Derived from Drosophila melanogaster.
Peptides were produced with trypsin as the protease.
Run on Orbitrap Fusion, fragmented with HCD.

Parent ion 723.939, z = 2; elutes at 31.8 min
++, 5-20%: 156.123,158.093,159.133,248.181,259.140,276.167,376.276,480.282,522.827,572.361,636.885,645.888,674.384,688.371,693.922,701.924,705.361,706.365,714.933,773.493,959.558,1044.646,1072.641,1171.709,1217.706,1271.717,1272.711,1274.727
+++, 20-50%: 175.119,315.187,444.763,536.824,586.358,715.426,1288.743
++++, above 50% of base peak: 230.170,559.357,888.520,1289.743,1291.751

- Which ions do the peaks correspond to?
  - 175.119: y1 +R
- 276.167: y2 +T
- 559.357: y5 +ALV
- 674.384: y6 +D
- 773.493: b3 +(+229.16)-GK(+229.16)E
- 888.520: b4 +D
- 444.763: b4^2
- 959.558: b5 +A
- 480.282: b5^2
- 1072.641: b6 +L
- 536.824: b6^2
- 1171.709: b7 +V
- 586.358: b7^2
- 636.885: b8^2 +T
- 158.093: y1-NH3
- 259.140: y2-NH3
- 1044.646: a6
- 714.933: p-H2O^2
- 715.426: p-NH3^2
- 230.170: intact tag

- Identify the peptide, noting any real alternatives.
  (+229.16)-GK(+229.16)EDALVTR, probability 0.99

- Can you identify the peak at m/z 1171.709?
  m/z 1171.709 is identified as b7, representing the first 7 residues (GKEDALV), charge 1+.